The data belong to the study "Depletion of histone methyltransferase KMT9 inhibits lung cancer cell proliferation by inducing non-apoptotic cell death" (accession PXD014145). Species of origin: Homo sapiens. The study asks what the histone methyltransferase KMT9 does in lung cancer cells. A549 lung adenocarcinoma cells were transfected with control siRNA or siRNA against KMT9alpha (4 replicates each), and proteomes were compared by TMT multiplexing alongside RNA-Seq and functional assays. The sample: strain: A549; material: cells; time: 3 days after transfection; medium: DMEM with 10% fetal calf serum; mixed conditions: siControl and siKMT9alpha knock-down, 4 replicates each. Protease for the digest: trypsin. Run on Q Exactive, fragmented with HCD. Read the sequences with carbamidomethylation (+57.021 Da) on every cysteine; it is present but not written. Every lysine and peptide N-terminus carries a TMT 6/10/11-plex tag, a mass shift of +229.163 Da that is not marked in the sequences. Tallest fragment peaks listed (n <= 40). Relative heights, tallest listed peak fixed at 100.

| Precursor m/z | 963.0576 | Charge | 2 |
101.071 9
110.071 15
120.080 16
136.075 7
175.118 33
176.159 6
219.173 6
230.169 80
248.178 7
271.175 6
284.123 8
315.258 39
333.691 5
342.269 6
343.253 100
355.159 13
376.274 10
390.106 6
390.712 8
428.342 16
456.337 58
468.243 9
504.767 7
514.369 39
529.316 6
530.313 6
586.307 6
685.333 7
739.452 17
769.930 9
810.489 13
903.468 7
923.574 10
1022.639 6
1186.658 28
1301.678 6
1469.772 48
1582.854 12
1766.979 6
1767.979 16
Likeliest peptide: LLPADALVNCDLLLR
Certainty: 99%
Modifications: only the fixed ones
Chemical formula: C83[13C]4H150N21[15N]O24S
Precursor mass error: -0.6 ppm
Matched intensity: 78%
Backbone bonds with an ion: 9 of 14
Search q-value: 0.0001
Matched peaks: {"y1+": 175.12, "y4+": 514.37, "y7+": 903.47, "y10+": 1186.66, "y11+": 1301.68, "y13+": 1469.77, "y14+": 1582.85, "b1+": 343.25, "b2+": 456.34, "b5+": 739.45, "b6+": 810.49, "b7+": 923.57, "b8+": 1022.64, "y2-NH3+": 271.18, "a1+": 315.26, "a2+": 428.34, "internal PAD": 284.12, "internal PADA": 355.16, "internal NCD": 390.11, "internal PADAL": 468.24, "intact tag": 230.17}